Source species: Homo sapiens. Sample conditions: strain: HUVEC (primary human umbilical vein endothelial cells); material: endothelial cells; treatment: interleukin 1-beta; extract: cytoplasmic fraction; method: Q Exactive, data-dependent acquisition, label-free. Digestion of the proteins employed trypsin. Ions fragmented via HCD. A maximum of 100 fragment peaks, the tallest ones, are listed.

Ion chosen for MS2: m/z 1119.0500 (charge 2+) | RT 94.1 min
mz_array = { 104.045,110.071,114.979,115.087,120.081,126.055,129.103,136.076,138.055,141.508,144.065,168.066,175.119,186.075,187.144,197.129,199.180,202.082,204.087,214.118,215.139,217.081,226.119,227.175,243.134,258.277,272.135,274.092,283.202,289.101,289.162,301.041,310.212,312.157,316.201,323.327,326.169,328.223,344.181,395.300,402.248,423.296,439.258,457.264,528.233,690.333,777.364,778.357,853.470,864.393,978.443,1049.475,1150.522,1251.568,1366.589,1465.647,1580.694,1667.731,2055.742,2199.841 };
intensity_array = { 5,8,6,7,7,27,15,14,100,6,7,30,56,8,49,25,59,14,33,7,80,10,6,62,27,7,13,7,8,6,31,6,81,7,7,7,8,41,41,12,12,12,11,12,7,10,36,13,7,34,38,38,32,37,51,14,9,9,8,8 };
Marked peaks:
175.119: y1 +R
289.162: y2 +N
402.248: y3 +I
690.333: y5 +C[Carbamidomethyl]Q
777.364: y6 +S
864.393: y7 +S
978.443: y8 +N
1049.475: y9 +A
1150.522: y10 +T
1251.568: y11 +T
1366.589: y12 +D
1465.647: y13 +V
227.175: b2 +IL
328.223: b3 +T
272.135: y2-17
310.212: b3-18
423.296: b4-18
853.470: b8-17
199.180: a2
187.144: int(LT-28)
197.129: int(LT-18)
202.082: int(SN)
214.118: int(NV)
215.139: int(LT)
217.081: int(ES)
243.134: int(LE)
326.169: int(TLE-18)
344.181: int(TLE)
457.264: int(LTLE)
Putative peptide: ILTLESNVDTTANSSC[Carbamidomethyl]QINR isolated at M+1 (prob. 80%); alternatively ILTLESN[Deamidated]VDTTANSSC[Carbamidomethyl]QINR (prob. 10%)
Either deamidation, or the instrument picked a heavier isotope.
Source protein: Striatin (STRN, O43815)
Organism: Homo sapiens
Precursor neutral mass: 2236.085 Da (M+1 peak)